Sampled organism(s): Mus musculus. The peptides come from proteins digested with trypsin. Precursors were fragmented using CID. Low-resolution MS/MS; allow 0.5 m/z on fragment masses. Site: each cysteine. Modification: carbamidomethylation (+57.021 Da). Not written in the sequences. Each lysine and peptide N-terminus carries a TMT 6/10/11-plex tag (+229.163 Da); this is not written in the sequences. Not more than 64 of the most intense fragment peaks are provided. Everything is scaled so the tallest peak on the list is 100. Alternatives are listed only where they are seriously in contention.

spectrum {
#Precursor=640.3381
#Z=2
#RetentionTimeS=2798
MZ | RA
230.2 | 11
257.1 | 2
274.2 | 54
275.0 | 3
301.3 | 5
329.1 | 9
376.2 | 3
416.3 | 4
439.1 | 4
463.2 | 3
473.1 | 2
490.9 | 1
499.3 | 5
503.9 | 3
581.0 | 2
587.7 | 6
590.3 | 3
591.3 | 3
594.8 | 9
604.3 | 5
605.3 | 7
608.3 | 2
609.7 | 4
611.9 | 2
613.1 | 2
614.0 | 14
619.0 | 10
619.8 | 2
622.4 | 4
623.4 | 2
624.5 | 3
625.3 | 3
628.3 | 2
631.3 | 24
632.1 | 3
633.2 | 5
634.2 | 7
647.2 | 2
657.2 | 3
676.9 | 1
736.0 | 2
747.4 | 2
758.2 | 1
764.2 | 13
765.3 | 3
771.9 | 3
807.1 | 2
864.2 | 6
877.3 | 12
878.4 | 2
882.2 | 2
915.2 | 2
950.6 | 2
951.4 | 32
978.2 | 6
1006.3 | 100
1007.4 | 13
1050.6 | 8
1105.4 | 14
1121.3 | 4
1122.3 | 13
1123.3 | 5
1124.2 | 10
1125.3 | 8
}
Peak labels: y2 +VR (274.2); y5 +MLE (647.2); y7 +GC (864.2); y8 +S (951.4); b1 +V (329.1); b2 +S (416.3); b3 +G (473.1); b4 +C (633.2); b5 +M (764.2); b6 +L (877.3); b7 +E (1006.3); b8 +V (1105.4); a1 (301.3); prec-18^2+ (631.3); b5 isotope (765.3); b6 isotope (878.4); b7 isotope (1007.4)
Putative peptide: VSGCMLEVR (confidence 99%)
PTMs: only the fixed ones
Share of listed intensity explained: 60%
Bond coverage: 8 of 8
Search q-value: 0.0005
Source protein: EKC/KEOPS complex subunit Lage3 (Lage3, Q9CR70)
Position in protein: 104-112
Neutral mass: 1278.662 Da
Order not fixed by the main ion series: none